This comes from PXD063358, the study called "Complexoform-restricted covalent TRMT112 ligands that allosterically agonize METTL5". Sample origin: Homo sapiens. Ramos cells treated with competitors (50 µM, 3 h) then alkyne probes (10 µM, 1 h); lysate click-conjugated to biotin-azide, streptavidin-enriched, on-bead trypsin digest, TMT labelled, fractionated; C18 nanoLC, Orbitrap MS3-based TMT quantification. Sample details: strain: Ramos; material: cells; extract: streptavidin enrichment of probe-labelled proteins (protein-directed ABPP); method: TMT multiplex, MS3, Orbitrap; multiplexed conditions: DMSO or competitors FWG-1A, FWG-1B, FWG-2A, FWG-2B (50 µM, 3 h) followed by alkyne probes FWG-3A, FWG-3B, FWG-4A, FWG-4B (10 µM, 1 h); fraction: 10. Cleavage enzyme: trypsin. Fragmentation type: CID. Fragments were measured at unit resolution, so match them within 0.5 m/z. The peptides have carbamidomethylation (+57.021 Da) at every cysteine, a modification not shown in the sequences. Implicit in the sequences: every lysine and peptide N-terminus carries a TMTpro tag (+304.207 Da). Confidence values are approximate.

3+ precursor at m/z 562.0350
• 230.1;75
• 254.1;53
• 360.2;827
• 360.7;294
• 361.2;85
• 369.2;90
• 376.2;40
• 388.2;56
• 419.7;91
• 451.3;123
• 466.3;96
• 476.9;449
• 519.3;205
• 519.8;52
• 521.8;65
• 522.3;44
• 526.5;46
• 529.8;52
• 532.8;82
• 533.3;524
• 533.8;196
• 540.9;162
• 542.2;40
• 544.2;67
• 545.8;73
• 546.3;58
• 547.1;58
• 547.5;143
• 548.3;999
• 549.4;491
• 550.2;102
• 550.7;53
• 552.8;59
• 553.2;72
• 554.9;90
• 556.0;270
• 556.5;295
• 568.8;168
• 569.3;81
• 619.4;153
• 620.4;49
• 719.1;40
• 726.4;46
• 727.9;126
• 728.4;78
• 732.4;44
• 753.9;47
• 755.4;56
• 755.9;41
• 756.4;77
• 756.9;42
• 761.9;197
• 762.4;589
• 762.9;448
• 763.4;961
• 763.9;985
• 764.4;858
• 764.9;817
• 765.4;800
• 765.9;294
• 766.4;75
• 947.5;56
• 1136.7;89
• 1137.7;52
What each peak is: {"y1 +K": 451.3, "y2 +P": 548.3, "y3 +A": 619.4, "y4 +L": 732.4, "y6 +TN": 947.5, "b1++ +K": 369.2, "b2++ +T": 419.7, "b3++ +N": 476.9, "b4++ +L": 533.3, "b5 +A": 1136.7, "b5++": 568.8, "p-H2O+++": 556.0, "y2 isotope": 549.4, "y3 isotope": 620.4, "b5 isotope": 1137.7}
Proposed peptides:
  KTNLAPK (high, 99%)
Modified residues: only the fixed ones
Chemical formula: C58[13C]21H137N13[15N]6O19
Monoisotopic mass: 1683.0865 Da
Bond coverage: 6 of 6
Protein match: Replication termination factor 2 (RTF2, Q9BY42)
Neutral mass: 1683.083 Da